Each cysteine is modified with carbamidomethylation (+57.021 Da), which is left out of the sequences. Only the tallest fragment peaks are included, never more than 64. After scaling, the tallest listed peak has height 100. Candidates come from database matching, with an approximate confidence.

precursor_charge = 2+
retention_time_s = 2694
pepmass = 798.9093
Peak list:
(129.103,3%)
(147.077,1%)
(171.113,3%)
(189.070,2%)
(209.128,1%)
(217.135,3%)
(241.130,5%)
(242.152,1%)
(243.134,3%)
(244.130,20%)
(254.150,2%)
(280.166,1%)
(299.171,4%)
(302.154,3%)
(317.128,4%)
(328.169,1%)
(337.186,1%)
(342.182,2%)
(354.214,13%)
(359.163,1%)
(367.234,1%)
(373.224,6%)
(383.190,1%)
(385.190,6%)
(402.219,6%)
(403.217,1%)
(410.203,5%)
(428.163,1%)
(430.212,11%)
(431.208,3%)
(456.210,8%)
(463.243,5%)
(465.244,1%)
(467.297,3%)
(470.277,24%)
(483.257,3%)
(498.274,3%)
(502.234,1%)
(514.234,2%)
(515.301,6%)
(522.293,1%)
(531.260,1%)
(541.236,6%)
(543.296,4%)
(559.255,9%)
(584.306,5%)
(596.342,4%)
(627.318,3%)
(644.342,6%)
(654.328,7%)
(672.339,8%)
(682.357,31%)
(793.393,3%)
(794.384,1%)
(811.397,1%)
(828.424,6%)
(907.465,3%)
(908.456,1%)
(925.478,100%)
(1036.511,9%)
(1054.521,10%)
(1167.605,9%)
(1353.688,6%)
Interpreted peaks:
147.077 y1
244.130 y2
456.210 y4
584.306 y5
828.424 y7
925.478 y8
463.243 y8^2
1054.521 y9
1167.605 y10
171.113 b2
242.152 b3
299.171 b4
430.212 b5
543.296 b6
672.339 b7
1353.688 b13
811.397 y7-NH3
907.465 y8-H2O
908.456 y8-NH3
1036.511 y9-H2O
654.328 b7-H2O
402.219 a5
515.301 a6
644.342 a7
189.070 internal-GM
243.134 internal-LE
302.154 internal-GML
317.128 internal-GAGM
342.182 internal-PPF
373.224 internal-PFK
470.277 internal-PPFK
682.357 internal-PPFKPD
Interpretation: LGAGMLEPPFKPDPQ
Probability correct: 99%
Modified residues: none | Calculated monoisotopic mass: 1595.8018 Da | Intensity explained: 78% | Backbone bonds with an ion: 11 of 14 | Protein match: G protein-coupled receptor kinase 6 (GRK6, P43250) | Location: 456-470 | Taxon: Homo sapiens | Stretches of unproven order: L1-G2, P9-F10, P12-D13

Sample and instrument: The sample was sourced from Homo sapiens. Acquired with HCD fragmentation.